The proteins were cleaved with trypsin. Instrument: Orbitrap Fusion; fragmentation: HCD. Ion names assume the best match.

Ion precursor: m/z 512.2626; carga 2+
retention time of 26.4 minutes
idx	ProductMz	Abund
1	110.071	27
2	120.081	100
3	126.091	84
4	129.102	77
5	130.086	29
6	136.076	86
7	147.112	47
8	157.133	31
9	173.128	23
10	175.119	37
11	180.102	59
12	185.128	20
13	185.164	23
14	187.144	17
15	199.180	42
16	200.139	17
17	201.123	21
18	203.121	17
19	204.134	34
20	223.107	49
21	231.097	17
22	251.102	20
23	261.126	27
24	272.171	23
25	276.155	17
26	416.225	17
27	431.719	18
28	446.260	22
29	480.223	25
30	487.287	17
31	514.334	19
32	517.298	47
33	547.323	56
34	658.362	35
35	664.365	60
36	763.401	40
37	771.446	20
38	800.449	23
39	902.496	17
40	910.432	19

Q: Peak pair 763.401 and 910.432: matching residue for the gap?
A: The gap is 147.031, which matches methionine (M) with oxidation, residue mass 147.035.

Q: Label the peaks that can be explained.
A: y1 (147.112), y2 (204.134), y5 (547.323), y7 (763.401), y8 (910.432), b2 (261.126), y1-H2O (129.102), y1-NH3 (130.086), F immonium (120.081)

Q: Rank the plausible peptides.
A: IM[Oxidation]TDPFVGK (confidence 99%)

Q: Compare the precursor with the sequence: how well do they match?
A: That is an error of 0.0 ppm, since the calculated m/z is 512.2626.

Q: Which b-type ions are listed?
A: b2.

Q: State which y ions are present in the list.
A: y1, y2, y5, y7 and y8.